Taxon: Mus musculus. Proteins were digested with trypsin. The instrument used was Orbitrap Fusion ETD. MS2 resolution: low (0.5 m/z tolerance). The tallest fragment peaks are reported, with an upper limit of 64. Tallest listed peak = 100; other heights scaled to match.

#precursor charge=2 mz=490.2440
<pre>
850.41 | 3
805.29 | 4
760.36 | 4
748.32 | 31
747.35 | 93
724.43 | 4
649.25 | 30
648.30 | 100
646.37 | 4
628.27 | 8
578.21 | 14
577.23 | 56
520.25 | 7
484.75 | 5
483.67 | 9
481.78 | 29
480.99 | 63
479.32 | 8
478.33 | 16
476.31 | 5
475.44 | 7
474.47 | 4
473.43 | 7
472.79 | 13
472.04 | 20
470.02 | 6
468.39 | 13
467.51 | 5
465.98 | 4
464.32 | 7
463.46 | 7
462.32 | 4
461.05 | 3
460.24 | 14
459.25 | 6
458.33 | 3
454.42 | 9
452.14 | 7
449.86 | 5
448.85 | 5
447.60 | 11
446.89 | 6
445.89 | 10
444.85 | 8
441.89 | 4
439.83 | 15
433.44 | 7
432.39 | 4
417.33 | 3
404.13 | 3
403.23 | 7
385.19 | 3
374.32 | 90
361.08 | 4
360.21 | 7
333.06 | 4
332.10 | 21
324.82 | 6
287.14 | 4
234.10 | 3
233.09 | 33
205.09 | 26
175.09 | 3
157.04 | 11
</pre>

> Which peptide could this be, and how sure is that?
- TMVAGC[Carbamidomethyl]GKR - 0.99

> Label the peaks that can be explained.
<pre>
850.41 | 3 ?
805.29 | 4 b8+
760.36 | 4 ?
748.32 | 31 y7+ isotope
747.35 | 93 y7+
724.43 | 4 ?
649.25 | 30 y6+ isotope
648.30 | 100 y6+
646.37 | 4 ?
628.27 | 8 ?
578.21 | 14 y5+ isotope
577.23 | 56 y5+
520.25 | 7 y4+
484.75 | 5 ?
483.67 | 9 ?
481.78 | 29 ?
480.99 | 63 precursor-H2O++
479.32 | 8 ?
478.33 | 16 ?
476.31 | 5 ?
475.44 | 7 ?
474.47 | 4 ?
473.43 | 7 ?
472.79 | 13 ?
472.04 | 20 ?
470.02 | 6 ?
468.39 | 13 ?
467.51 | 5 ?
465.98 | 4 ?
464.32 | 7 ?
463.46 | 7 ?
462.32 | 4 ?
461.05 | 3 b5+ isotope
460.24 | 14 b5+
459.25 | 6 ?
458.33 | 3 ?
454.42 | 9 ?
452.14 | 7 ?
449.86 | 5 ?
448.85 | 5 ?
447.60 | 11 ?
446.89 | 6 ?
445.89 | 10 ?
444.85 | 8 ?
441.89 | 4 ?
439.83 | 15 y8++
433.44 | 7 ?
432.39 | 4 ?
417.33 | 3 ?
404.13 | 3 ?
403.23 | 7 b4+
385.19 | 3 b4-H2O+
374.32 | 90 y7++
361.08 | 4 ?
360.21 | 7 y3+
333.06 | 4 ?
332.10 | 21 b3+
324.82 | 6 ?
287.14 | 4 ?
234.10 | 3 ?
233.09 | 33 b2+
205.09 | 26 a2+
175.09 | 3 y1+
157.04 | 11 y1-H2O+
</pre>

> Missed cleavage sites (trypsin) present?
1 missed: after K8.